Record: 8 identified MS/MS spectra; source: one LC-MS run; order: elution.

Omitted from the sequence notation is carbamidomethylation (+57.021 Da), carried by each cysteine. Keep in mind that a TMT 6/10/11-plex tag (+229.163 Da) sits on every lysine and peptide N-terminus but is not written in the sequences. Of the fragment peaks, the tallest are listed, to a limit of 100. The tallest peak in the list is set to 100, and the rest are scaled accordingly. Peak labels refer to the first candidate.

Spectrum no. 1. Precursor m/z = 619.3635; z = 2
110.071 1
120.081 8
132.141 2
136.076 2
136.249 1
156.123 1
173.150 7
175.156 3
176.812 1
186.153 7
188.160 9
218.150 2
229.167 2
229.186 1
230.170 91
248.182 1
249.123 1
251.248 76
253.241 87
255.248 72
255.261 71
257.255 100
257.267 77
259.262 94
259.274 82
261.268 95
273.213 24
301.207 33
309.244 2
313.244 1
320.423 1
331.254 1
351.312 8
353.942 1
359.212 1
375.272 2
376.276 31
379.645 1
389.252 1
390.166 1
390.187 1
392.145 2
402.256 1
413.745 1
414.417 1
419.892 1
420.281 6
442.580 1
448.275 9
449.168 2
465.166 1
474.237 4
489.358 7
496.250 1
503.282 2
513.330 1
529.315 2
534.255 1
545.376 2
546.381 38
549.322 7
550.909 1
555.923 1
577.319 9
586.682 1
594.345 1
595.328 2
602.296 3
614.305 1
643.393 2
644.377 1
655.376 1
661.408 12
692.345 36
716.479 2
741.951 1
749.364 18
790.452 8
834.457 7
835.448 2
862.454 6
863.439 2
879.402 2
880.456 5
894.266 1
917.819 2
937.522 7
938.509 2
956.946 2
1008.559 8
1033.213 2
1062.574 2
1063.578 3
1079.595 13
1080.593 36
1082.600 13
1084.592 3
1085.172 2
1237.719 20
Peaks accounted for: intact tag at 230.170, y3 at 546.381, b4 at 692.345, b1 at 301.207, y1 at 376.276, a1 at 273.213, prec at 1237.719, b5 at 749.364, y4 at 661.408, b3 at 577.319, b2 at 448.275, immonium F at 120.081, y5 at 790.452, y6 at 937.522, a3 at 549.322, a6 at 834.457, y2 at 489.358, a2 at 420.281, b6 at 862.454, y4-H2O at 643.393, y4-NH3 at 644.377
Sequence: AFEDGIK (99%)
Formula: C51[13C]8H94N10[15N]2O16

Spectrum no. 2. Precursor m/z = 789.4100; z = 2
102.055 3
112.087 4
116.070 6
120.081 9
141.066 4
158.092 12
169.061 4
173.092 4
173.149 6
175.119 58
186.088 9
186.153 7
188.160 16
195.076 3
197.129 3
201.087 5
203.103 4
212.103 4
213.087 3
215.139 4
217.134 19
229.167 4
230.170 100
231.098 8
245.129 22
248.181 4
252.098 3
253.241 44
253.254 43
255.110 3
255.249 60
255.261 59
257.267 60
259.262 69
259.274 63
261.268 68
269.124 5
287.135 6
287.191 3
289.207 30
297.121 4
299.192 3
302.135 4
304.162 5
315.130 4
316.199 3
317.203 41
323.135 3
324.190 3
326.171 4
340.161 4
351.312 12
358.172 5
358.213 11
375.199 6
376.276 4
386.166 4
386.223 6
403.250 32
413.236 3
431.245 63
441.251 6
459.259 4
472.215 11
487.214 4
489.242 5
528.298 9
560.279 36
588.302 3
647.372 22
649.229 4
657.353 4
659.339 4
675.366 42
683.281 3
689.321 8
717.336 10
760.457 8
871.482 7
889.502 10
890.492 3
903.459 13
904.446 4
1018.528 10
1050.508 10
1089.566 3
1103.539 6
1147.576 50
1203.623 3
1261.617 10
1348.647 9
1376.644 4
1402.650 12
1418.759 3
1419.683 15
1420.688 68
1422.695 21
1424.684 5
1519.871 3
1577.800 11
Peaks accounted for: intact tag at 230.170, b2 at 431.245, y1 at 175.119, y10 at 1147.576, b4 at 675.366, b1 at 317.203, y5 at 560.279, a2 at 403.250, a1 at 289.207, a4 at 647.372, y8 at 903.459, y1-NH3 at 158.092, PFL internal at 358.213, y4-NH3 at 472.215, y11 at 1261.617, b6 at 889.502, b3 at 528.298, immonium F at 120.081, y6 at 689.321, b6-H2O at 871.482, y3 at 375.199, y2-NH3 at 287.135, y4 at 489.242, y2 at 304.162, y3-NH3 at 358.172, EAN-H2O internal at 297.121, TEA internal at 302.135, PFLT internal at 459.259, EANA internal at 386.166, EAN internal at 315.130, b4-H2O at 657.353, immonium R-NH3 at 112.087, PFLTEA internal at 659.339, b9 at 1203.623, immonium E at 102.055, PFLTE internal at 588.302, b2-H2O at 413.236
Sequence: SNPFLTEANAER (99%)
Formula: C65[13C]4H109N18[15N]O23

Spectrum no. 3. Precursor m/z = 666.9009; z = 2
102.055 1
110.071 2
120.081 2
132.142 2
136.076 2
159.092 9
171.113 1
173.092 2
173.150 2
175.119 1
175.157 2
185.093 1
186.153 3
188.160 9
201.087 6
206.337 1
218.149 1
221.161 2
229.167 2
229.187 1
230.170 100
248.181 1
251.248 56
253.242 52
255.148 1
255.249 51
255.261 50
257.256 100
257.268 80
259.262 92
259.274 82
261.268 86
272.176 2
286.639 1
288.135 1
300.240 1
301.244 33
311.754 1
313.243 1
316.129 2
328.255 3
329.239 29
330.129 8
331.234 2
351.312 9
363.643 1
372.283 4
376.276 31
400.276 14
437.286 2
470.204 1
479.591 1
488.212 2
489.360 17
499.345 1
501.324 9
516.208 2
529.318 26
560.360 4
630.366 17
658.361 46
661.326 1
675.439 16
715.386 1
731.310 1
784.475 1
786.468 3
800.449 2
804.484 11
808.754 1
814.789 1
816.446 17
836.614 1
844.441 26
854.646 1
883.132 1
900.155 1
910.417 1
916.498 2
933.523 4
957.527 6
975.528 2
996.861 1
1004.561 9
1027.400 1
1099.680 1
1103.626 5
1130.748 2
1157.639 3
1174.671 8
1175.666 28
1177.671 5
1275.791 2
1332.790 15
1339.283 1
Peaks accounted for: intact tag at 230.170, b4 at 658.361, a1 at 301.244, y1 at 376.276, b1 at 329.239, b3 at 529.318, b5 at 844.441, y2 at 489.360, a4 at 630.366, a5 at 816.446, y3 at 675.439, prec at 1332.790, b2 at 400.276, y4 at 804.484, immonium W at 159.092, y6 at 1004.561, a3 at 501.324, AEE internal at 330.129, b6 at 957.527, a2 at 372.283, y5 at 933.523, y4-H2O at 786.468, AEEW internal at 516.208, y5-NH3 at 916.498, immonium E at 102.055
Sequence: VAEEWIK (99%)
Formula: C57[13C]8H103N11[15N]2O16

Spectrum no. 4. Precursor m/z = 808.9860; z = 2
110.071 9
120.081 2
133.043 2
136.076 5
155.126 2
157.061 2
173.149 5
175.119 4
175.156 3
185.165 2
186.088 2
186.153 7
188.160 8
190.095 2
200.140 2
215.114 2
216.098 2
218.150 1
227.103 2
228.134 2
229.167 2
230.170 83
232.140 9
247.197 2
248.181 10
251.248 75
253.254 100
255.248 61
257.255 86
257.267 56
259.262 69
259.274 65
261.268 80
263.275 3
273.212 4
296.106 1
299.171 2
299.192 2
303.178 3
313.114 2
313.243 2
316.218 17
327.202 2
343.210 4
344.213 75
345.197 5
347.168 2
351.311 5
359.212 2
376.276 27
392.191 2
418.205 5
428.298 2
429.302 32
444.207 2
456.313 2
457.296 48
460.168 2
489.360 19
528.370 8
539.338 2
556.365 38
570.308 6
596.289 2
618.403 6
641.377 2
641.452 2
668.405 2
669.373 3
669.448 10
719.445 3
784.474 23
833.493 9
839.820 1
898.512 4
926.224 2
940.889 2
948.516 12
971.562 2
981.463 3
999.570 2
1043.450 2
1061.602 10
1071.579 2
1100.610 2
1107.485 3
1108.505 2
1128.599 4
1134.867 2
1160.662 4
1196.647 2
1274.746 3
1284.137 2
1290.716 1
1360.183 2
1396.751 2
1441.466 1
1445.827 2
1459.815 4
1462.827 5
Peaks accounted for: intact tag at 230.170, b1 at 344.213, b2 at 457.296, b3 at 556.365, a2 at 429.302, y1 at 376.276, b5 at 784.474, y2 at 489.360, a1 at 316.218, y6 at 948.516, b4 at 669.448, y7 at 1061.602, y5 at 833.493, a3 at 528.370, y3 at 618.403, b8 at 1128.599, y8 at 1160.662, b6 at 898.512, y4 at 719.445, a4 at 641.452, a8 at 1100.610, DNTE internal at 460.168, b7 at 999.570, b3-NH3 at 539.338, IDNT internal at 444.207
Sequence: NIVIDNTELK (99%)
Formula: C66[13C]8H127N15[15N]2O22

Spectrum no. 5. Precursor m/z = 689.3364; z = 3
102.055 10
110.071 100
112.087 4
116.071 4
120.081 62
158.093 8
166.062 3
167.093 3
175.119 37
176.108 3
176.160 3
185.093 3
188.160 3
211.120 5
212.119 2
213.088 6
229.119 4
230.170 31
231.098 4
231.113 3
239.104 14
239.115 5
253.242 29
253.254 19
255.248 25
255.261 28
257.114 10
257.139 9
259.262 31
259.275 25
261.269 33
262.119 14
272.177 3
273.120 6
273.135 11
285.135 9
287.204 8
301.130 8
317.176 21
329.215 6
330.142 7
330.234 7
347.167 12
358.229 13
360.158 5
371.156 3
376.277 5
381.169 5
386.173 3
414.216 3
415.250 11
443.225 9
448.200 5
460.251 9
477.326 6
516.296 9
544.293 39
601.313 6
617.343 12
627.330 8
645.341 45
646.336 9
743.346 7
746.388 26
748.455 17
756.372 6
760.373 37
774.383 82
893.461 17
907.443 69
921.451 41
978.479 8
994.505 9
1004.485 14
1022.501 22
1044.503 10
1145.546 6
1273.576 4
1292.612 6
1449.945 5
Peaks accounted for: immonium H at 110.071, b5 at 774.383, y7 at 907.443, immonium F at 120.081, b4 at 645.341, b6 at 921.451, b3 at 544.293, y6 at 760.373, y1 at 175.119, intact tag at 230.170, a5 at 746.388, b7 at 1022.501, a6 at 893.461, b7-H2O at 1004.485, FN internal at 262.119, b1 at 358.229, y3 at 347.167, a4 at 617.343, b2 at 415.250, NW-CO internal at 273.135, y8 at 1044.503, immonium E at 102.055, HF-CO internal at 257.139, y5 at 646.336, a3 at 516.296, y4-NH3 at 443.225, a7 at 994.505, HF internal at 285.135, y4 at 460.251, y1-NH3 at 158.093, NW internal at 301.130, b4-H2O at 627.330, y6-NH3 at 743.346, a1 at 330.234, y3-NH3 at 330.142, y10 at 1292.612, y9 at 1145.546, b5-H2O at 756.372, y2-NH3 at 273.120, ET-H2O internal at 213.088, TH internal at 239.115, TH-CO internal at 211.120, FNW internal at 448.200, immonium R-NH3 at 112.087, ET internal at 231.098, NWL internal at 414.216
Sequence: QGETEFTHFNWLGDR (99%)
Formula: C90[13C]4H133N24[15N]O28

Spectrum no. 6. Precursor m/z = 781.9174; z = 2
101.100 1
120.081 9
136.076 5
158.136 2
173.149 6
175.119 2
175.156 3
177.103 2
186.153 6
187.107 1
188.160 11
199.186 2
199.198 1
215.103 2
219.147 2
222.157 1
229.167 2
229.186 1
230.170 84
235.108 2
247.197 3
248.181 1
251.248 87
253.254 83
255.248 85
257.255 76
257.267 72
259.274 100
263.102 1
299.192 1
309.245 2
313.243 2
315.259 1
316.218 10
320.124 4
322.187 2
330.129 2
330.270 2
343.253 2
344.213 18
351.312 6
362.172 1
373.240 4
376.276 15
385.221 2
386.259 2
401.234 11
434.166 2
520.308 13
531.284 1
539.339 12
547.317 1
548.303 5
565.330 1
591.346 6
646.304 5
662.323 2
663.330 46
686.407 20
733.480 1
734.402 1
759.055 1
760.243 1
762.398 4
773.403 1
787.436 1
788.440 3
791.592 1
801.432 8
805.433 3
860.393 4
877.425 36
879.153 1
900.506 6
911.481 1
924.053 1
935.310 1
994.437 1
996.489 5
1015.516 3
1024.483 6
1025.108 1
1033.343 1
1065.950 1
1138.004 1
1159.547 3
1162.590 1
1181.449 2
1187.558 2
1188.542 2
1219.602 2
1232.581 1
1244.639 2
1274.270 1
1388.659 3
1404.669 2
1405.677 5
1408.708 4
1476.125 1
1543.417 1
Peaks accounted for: intact tag at 230.170, b4 at 663.330, b6 at 877.425, y3 at 686.407, b1 at 344.213, y1 at 376.276, a3 at 520.308, y2 at 539.339, b2 at 401.234, a1 at 316.218, immonium F at 120.081, y4 at 801.432, y5 at 900.506, b3 at 548.303, b4-NH3 at 646.304, immonium Y at 136.076, a2 at 373.240, GFD internal at 320.124, b6-NH3 at 860.393, b5 at 762.398, b8 at 1187.558, DVD internal at 330.129, a5 at 734.402, y7 at 1162.590, FDV internal at 362.172, prec-NH3++ at 773.403
Sequence: NGFDVDFYK (99%)
Formula: C68[13C]8H109N13[15N]2O20

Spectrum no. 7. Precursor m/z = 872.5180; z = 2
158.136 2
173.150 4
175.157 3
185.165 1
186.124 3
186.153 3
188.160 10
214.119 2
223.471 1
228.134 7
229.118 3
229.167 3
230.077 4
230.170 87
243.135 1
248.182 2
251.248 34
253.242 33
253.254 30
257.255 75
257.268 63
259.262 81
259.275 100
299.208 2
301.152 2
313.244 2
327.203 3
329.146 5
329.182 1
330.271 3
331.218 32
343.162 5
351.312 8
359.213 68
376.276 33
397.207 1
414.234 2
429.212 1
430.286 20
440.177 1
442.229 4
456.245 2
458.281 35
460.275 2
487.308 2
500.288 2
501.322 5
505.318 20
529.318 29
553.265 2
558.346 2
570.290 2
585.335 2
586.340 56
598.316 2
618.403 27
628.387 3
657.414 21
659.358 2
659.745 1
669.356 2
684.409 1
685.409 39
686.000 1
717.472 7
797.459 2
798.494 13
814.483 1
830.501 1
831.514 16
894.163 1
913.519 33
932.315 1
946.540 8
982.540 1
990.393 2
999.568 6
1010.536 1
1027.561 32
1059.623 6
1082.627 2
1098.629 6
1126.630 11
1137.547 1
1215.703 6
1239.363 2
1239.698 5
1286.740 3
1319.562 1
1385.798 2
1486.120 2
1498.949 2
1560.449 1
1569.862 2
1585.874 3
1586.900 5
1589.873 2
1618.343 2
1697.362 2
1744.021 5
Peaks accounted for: intact tag at 230.170, b1 at 359.213, b4 at 586.340, b5 at 685.409, b2 at 458.281, b7 at 913.519, y1 at 376.276, b8 at 1027.561, a1 at 331.218, b3 at 529.318, y3 at 618.403, a5 at 657.414, a2 at 430.286, y2 at 505.318, y5 at 831.514, b6 at 798.494, b9 at 1126.630, y6 at 946.540, y4 at 717.472, VAG internal at 228.134, a9 at 1098.629, y7 at 1059.623, a8 at 999.568, y9 at 1215.703, prec at 1744.021, DNV internal at 329.146, a3 at 501.322, LDN internal at 343.162, DN internal at 230.077, VLDN internal at 442.229, NV-CO internal at 186.124, LD internal at 229.118, NVL internal at 327.203, y10 at 1286.740, y2-H2O at 487.308, NVLE internal at 456.245, NV internal at 214.119, a4 at 558.346, LE internal at 243.135, y11-H2O++ at 684.409, b8-NH3 at 1010.536, y5-NH3 at 814.483
Sequence: EVAGVLDNVLEK (99%)
Formula: C72[13C]8H136N16[15N]2O24

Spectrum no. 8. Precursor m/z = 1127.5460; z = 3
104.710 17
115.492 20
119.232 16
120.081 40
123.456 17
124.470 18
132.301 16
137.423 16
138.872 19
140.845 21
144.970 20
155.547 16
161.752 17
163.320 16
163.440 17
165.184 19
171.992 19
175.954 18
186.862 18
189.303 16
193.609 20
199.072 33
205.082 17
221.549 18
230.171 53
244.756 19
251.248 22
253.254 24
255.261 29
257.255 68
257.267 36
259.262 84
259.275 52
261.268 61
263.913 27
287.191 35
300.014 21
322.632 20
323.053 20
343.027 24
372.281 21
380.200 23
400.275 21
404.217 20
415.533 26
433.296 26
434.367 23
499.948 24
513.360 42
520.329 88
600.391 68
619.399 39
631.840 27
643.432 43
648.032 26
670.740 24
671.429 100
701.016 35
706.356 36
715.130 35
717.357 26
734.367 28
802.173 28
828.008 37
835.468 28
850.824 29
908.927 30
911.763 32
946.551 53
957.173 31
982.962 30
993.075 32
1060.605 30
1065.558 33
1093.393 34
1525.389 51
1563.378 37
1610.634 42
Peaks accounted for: b5 at 671.429, y3 at 520.329, b4 at 600.391, intact tag at 230.171, b7 at 946.551, a5 at 643.432, b3 at 513.360, immonium F at 120.081, y4 at 619.399, b1 at 287.191, y8 at 1065.558, b8 at 1060.605, y6 at 835.468, y2 at 433.296, a2 at 372.281, b2 at 400.275
Sequence: GILSAFQNSM(ox)DSLDM(ox)DTEVTETDVSGK (90%)
Formula: C135[13C]8H232N32[15N]2O55S2

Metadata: Species sampled: Mytilus galloprovincialis. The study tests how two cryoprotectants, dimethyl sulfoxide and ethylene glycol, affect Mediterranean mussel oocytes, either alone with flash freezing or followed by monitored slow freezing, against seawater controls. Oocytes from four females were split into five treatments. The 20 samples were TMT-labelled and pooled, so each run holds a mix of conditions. Sample details: material: oocytes; multiplexed conditions: seawater control, DMSO 1.5 M, ethylene glycol 1.5 M, each cryoprotectant with flash freezing or monitored slow freezing; fraction: 4. The protein sample was treated with trypsin for digestion. Mass spectrometer used: LTQ Orbitrap Elite.